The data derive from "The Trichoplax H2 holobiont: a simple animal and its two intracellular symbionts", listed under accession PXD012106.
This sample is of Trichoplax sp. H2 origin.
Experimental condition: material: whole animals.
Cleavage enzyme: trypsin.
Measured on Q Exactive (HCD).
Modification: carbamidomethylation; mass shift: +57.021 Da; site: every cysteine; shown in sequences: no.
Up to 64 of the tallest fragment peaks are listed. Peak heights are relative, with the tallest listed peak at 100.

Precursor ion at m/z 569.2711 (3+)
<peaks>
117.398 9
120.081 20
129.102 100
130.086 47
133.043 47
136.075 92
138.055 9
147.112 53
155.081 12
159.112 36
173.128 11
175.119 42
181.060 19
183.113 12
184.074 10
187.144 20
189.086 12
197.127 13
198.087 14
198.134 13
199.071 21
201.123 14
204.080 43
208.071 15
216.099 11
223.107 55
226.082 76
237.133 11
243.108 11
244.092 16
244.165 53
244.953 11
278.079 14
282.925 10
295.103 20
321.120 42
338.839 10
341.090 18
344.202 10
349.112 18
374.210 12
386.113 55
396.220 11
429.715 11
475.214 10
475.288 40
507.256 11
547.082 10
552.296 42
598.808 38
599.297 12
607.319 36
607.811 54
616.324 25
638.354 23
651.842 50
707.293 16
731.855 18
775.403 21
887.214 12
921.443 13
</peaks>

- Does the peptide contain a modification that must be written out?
  No modification to report.

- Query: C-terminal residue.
  Lysine, i.e. K.

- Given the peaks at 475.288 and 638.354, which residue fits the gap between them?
  With a residue mass of 163.063, tyrosine (Y) matches the gap of 163.066.

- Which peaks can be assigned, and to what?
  {"129.102": "y1-H2O", "136.075": "imm(Y)", "226.082": "b2-H2O", "386.113": "b3-H2O", "607.811": "y10-NH3²⁺", "147.112": "y1", "651.842": "y11²⁺", "133.043": "imm(C(cam))", "130.086": "y1-NH3", "552.296": "y9²⁺", "475.288": "y4", "607.319": "y10-H2O²⁺", "616.324": "y10²⁺", "638.354": "y5", "775.403": "y6", "731.855": "y12²⁺", "244.092": "b2", "216.099": "a2"}

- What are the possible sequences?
  ENCAQTLNHYSQLK, 0.99